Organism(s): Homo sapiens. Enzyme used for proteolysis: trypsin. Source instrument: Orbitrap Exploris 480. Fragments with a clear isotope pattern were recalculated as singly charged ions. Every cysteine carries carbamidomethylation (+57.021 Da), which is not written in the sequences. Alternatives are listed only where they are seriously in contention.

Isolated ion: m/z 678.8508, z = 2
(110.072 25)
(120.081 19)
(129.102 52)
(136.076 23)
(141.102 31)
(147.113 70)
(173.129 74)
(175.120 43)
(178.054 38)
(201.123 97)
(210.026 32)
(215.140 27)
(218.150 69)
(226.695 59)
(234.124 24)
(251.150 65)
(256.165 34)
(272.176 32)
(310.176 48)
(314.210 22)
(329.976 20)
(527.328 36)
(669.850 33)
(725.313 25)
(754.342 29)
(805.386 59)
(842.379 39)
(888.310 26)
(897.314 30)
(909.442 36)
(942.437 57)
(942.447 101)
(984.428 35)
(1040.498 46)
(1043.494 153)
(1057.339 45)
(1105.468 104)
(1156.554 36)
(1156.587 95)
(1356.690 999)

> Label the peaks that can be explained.
1356.690 = parent, 1043.494 = y9, 942.447 = y8, 201.123 = b2, 1156.587 = y10, 173.129 = a2, 147.113 = y1, 218.150 = y2, 805.386 = y7, 129.102 = y1-18, 1040.498 = b9, 909.442 = b8, 669.850 = parent-18(2+), 110.072 = imm. H, 314.210 = b3

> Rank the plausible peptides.
SLLTHNENMVAK - near certain